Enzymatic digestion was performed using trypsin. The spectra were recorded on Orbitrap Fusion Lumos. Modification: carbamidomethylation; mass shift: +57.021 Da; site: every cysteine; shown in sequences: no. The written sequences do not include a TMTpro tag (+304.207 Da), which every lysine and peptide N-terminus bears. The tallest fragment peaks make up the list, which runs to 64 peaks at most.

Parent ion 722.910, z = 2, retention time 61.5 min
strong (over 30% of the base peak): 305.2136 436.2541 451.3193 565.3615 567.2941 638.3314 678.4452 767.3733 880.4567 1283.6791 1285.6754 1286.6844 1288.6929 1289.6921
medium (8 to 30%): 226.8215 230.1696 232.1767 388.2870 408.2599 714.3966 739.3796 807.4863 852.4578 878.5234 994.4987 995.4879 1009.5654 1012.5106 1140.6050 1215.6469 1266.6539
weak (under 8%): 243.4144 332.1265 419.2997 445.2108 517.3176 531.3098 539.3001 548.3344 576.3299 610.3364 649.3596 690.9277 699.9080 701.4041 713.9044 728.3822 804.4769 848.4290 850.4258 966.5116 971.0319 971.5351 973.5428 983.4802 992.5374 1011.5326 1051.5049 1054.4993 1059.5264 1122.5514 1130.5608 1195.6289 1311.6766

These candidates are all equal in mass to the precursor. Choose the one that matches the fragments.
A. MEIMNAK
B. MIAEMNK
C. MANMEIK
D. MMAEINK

Candidate D. Matched b and y ions by option: 4 for A, 6 for B, 4 for C and 12 for D.

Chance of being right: 99%
Fragment ions: 451.32 is y1, 565.36 is y2, 678.45 is y3, 807.49 is y4, 878.52 is y5, 1009.57 is y6, 436.25 is b1, 567.29 is b2, 638.33 is b3, 767.37 is b4, 880.46 is b5, 994.50 is b6, 548.33 is y2-NH3, 992.54 is y6-NH3, 408.26 is a1, 539.30 is a2, 610.34 is a3, 739.38 is a4, 852.46 is a5, 966.51 is a6, 713.90 is precursor-H2O(2+), 714.40 is precursor-NH3(2+), 332.13 is int(MAE), 445.21 is int(MAEI), 305.21 is whole tag